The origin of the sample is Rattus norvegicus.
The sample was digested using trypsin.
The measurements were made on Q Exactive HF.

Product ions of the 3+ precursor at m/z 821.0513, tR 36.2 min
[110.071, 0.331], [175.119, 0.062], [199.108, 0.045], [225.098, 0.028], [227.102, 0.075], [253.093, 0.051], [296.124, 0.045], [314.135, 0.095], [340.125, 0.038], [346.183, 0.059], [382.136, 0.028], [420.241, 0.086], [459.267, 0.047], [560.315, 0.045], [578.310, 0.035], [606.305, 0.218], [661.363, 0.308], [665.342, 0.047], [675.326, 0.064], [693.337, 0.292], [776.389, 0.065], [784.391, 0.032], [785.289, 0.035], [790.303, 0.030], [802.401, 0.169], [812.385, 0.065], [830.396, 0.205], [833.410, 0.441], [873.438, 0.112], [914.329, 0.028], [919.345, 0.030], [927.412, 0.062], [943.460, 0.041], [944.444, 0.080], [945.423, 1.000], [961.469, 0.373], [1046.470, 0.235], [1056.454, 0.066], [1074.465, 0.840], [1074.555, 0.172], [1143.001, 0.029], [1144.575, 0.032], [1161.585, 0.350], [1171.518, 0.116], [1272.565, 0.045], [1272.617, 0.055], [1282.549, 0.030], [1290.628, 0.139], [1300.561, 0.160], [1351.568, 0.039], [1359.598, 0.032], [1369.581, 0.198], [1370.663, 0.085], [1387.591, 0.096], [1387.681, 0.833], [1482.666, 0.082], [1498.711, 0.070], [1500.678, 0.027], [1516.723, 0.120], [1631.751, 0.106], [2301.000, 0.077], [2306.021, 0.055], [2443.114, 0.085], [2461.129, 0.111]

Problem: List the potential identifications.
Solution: [+304.2071]-DGESHDEPESLQGDTTLGNR, probability 99%

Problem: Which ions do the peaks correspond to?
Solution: y1 175.119; y3 346.183; y4 459.267; y5 560.315; y6 661.363; y7 776.389; y8 833.410; y9 961.469; y10 1074.555; y11 1161.585; y12 1290.628; y13 1387.681; y14 1516.723; y15 1631.751; b1 420.241; b3 606.305; b4 693.337; b5 830.396; b6 945.423; b7 1074.465; b8 1171.518; b9 1300.561; b10 1387.591; b11 1500.678; y9-H2O 943.460; y9-NH3 944.444; y12-H2O 1272.617; y13-NH3 1370.663; y14-H2O 1498.711; b4-H2O 675.326; b5-H2O 812.385; b6-H2O 927.412; b7-H2O 1056.454; b9-H2O 1282.549; b10-H2O 1369.581; b11-H2O 1482.666; a3 578.310; a4 665.342; a5 802.401; a7 1046.470; a9 1272.565; a10 1359.598; prec 2461.129; int. EP-CO 199.108; int. SH 225.098; int. EP 227.102; int. HD 253.093; int. PES-H2O 296.124; int. PES 314.135; int. SHD 340.125; int. HDE 382.136; imm. H 110.071